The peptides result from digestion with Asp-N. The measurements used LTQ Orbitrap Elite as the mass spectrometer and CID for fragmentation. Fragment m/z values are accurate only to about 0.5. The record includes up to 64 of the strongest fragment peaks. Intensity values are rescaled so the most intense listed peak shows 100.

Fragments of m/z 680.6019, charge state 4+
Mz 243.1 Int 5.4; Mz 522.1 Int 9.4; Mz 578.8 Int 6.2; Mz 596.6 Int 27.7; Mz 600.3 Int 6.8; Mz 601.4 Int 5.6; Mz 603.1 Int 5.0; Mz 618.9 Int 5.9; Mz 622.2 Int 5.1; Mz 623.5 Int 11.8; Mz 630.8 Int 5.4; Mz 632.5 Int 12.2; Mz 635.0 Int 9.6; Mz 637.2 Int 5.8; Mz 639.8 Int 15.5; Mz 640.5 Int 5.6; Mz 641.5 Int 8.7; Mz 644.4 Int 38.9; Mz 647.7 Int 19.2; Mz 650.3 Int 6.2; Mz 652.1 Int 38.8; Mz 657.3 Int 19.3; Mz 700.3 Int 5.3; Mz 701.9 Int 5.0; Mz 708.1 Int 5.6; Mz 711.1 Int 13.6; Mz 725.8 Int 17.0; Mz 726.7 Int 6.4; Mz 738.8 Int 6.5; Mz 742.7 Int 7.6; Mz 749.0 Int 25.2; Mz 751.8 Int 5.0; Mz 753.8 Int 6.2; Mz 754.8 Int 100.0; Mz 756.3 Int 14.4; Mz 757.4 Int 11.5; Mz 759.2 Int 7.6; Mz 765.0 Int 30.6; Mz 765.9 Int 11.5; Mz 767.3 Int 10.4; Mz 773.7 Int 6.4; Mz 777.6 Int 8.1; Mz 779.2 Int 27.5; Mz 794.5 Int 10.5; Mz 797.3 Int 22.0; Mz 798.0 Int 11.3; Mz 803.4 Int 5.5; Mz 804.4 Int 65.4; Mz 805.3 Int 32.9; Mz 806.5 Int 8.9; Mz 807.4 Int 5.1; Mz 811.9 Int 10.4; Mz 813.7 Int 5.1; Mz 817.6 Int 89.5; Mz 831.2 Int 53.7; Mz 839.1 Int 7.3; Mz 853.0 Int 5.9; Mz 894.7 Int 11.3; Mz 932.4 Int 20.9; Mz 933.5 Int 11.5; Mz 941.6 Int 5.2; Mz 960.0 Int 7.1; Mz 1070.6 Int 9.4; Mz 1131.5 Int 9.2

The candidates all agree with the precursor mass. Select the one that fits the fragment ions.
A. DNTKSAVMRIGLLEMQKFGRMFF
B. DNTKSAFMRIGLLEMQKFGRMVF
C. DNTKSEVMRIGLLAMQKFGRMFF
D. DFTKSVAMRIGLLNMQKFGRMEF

Pick A, DNTKSAVMRIGLLEMQKFGRMFF.

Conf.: very high
Marked peaks: 596.6 y(9)++ or b(16)+++, 635.0 b(12)-H2O++, 657.3 y(5), 700.3 b(13)++, 754.8 y(19)+++, 756.3 b(14)-NH3++ or b(14)-H2O++, 765.0 b(14)++, 797.3 y(20)+++ or b(21)-H2O+++, 804.4 y(6), 805.3 y(6) iso1, 894.7 b(16)++, 932.4 y(7), 933.5 y(7) iso1, 1131.5 y(19)++